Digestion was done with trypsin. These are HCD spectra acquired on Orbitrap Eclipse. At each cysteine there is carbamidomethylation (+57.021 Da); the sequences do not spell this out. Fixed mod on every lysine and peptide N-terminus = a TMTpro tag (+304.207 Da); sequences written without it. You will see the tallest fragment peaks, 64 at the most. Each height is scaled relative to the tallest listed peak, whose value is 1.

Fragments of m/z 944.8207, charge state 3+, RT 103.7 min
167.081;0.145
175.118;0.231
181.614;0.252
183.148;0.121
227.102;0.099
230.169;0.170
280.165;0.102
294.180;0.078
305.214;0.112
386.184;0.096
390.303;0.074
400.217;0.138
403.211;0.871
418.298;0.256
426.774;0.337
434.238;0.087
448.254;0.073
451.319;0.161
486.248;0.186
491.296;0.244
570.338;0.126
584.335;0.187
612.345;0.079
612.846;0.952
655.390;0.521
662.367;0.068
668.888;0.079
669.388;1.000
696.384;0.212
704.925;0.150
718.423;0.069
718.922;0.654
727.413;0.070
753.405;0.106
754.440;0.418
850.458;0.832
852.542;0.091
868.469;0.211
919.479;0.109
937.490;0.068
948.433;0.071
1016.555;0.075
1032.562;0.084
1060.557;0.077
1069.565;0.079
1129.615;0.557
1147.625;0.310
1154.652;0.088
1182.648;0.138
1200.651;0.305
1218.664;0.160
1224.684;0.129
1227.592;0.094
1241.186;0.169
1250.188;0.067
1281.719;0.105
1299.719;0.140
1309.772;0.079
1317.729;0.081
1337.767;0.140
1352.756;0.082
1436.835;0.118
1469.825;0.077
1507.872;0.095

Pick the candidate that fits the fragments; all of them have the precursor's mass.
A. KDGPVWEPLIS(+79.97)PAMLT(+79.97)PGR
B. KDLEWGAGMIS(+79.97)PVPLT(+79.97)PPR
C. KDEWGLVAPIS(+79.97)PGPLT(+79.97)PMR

Option C.

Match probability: 0.99
Peak identities:
mz,ion
175.118,y1
403.211,y3
948.433,y8
852.542,b2
426.774,b2 2+
491.296,b3 2+
584.335,b4 2+
1224.684,b5
612.846,b5 2+
1337.767,b6
669.388,b6 2+
1436.835,b7
718.922,b7 2+
1507.872,b8
754.440,b8 2+
386.184,y3-NH3
486.248,y4-H3PO4
696.384,y6-H3PO4
753.405,y7-H3PO4
850.458,y8-H3PO4
1227.592,y11-H3PO4
1309.772,a6
305.214,intact tag